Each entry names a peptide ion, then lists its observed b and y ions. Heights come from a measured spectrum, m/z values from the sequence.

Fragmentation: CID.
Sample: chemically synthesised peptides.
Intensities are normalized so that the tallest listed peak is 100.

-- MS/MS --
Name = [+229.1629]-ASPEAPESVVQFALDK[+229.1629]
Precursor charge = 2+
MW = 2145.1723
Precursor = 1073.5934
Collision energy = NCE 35
301.207/3.0 = b1
376.276/62.0 = y1
388.239/28.0 = b2
485.292/1.0 = b3
491.303/17.0 = y2
604.387/20.0 = y3
614.335/81.0 = b4
675.424/30.0 = y4
685.372/70.0 = b5
731.411/5.0 = y11 2+
766.930/3.0 = y12 2+
782.425/3.0 = b6
822.492/36.0 = y5
879.977/4.0 = y14 2+
911.467/25.0 = b7
923.493/5.0 = y15 2+
950.551/28.0 = y6
998.499/17.0 = b8
1049.619/36.0 = y7
1097.568/24.0 = b9
1148.688/13.0 = y8
1196.636/30.0 = b10
1235.720/30.0 = y9
1324.695/24.0 = b11
1364.762/5.0 = y10
1461.815/100.0 = y11
1471.763/18.0 = b12
1532.852/35.0 = y12
1542.800/16.0 = b13
1655.884/10.0 = b14
1661.895/4.0 = y13
1758.948/38.0 = y14
1770.911/55.0 = b15
1845.980/11.0 = y15

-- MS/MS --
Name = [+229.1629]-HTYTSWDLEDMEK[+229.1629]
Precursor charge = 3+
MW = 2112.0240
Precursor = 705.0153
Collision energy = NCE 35
316.174/1.0 = b3 2+
367.229/1.0 = b1
376.276/38.0 = y1
410.214/1.0 = b5 2+
440.718/2.0 = y5 2+
468.277/1.0 = b2
497.260/3.0 = y6 2+
503.253/6.0 = b6 2+
505.318/47.0 = y2
560.767/50.0 = b7 2+
617.309/31.0 = b8 2+
631.340/7.0 = b3
636.359/19.0 = y3
647.813/4.0 = y8 2+
681.830/77.0 = b9 2+
691.329/9.0 = y9 2+
732.388/7.0 = b4
739.344/100.0 = b10 2+
741.853/2.0 = y10 2+
751.386/36.0 = y4
804.864/26.0 = b11 2+
819.420/5.0 = b5
869.385/72.0 = b12 2+
873.908/1.0 = y12 2+
880.428/19.0 = y5
993.512/8.0 = y6
1005.499/4.0 = b6
1108.539/3.0 = y7
1120.526/5.0 = b7
1233.610/3.0 = b8

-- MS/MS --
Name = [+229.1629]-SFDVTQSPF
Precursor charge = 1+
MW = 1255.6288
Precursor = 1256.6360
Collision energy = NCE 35
464.271/7.1 = b2
579.298/100.0 = b3
678.366/41.4 = b4
779.414/31.4 = b5
907.472/57.1 = b6
994.504/95.7 = b7
1091.557/2.9 = b8

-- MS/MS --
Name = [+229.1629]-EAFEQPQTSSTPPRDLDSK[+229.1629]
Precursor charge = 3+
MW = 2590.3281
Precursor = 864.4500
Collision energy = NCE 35
359.213/8.0 = b1
376.276/2.0 = y1
430.250/7.0 = b2
463.308/46.0 = y2
577.318/9.0 = b3
578.335/14.0 = y3
629.354/2.0 = y9 2+
672.870/3.0 = y10 2+
691.419/9.0 = y4
706.361/20.0 = b4
716.386/4.0 = y11 2+
766.910/3.0 = y12 2+
806.446/8.0 = y5
830.939/2.0 = y13 2+
834.419/32.0 = b5
879.465/21.0 = y14 2+
893.452/1.0 = b14 2+
943.495/10.0 = y15 2+
950.966/20.0 = b15 2+
1008.016/7.0 = y16 2+
1059.600/4.0 = y7
1065.021/100.0 = b17 2+
1081.550/13.0 = y17 2+
1108.537/3.0 = b18 2+
1117.068/23.0 = y18 2+
1156.652/5.0 = y8
1160.578/2.0 = b8
1247.611/1.0 = b9
1257.700/1.0 = y9
1435.690/3.0 = b11
1757.923/1.0 = y14

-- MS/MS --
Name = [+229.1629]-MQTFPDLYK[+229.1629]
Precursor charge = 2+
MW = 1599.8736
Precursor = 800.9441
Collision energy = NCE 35
361.211/15.0 = b1
376.276/22.0 = y1
489.269/24.0 = b2
539.339/16.0 = y2
590.317/32.0 = b3
652.423/100.0 = y3
737.385/50.0 = b4
767.450/6.0 = y4
834.438/1.0 = b5
864.503/88.0 = y5
949.465/81.0 = b6
1011.571/25.0 = y6
1062.549/11.0 = b7
1112.619/20.0 = y7
1225.612/11.0 = b8
1240.677/9.0 = y8